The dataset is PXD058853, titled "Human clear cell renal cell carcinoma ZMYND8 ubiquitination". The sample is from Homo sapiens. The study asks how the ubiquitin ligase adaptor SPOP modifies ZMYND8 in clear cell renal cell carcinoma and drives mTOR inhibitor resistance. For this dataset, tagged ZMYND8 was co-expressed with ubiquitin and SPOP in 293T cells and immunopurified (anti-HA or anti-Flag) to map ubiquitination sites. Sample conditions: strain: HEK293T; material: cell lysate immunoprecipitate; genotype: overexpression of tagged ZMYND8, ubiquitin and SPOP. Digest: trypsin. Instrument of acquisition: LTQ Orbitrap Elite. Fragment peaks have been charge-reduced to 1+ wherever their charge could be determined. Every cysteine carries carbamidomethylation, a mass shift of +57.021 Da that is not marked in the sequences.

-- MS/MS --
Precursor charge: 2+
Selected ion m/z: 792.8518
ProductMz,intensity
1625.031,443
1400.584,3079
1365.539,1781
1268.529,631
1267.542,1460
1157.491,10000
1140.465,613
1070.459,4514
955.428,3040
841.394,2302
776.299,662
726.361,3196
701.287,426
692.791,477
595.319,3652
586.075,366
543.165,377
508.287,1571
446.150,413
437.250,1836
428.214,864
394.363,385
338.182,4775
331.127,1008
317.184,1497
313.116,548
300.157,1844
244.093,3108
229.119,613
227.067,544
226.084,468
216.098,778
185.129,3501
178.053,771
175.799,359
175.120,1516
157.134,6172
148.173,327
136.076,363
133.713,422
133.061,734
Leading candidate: ALDQSDNDMSAVYR [confident]
Formula: C64H101N19O26S
Theoretical neutral mass: 1583.6886 Da
Mass error: +0.3 ppm
Share of listed intensity explained: 86%
Source protein: Cytokine-like nuclear factor N-PAC (GLYR1, Q49A26)
Residues: 536-549
Measured neutral mass: 1583.689 Da
Stretches of unproven order: A1-L2
Identified fragments: y(1) 175.120; y(2) 338.182; y(3) 437.250; y(4) 508.287; y(5) 595.319; y(6) 726.361; y(7) 841.394; y(8) 955.428; y(9) 1070.459; y(10) 1157.491; y(12) 1400.584; b(2) 185.129; b(3) 300.157; b(4) 428.214; y(10)-NH3 1140.465; y(11)-H2O 1267.542; y(11)-NH3 1268.529; a(2) 157.134; QS internal 216.098; LD internal 229.119; DQ internal 244.093; DQS-H2O internal 313.116; DQS internal 331.127; DQSD internal 446.150; imm. Y 136.076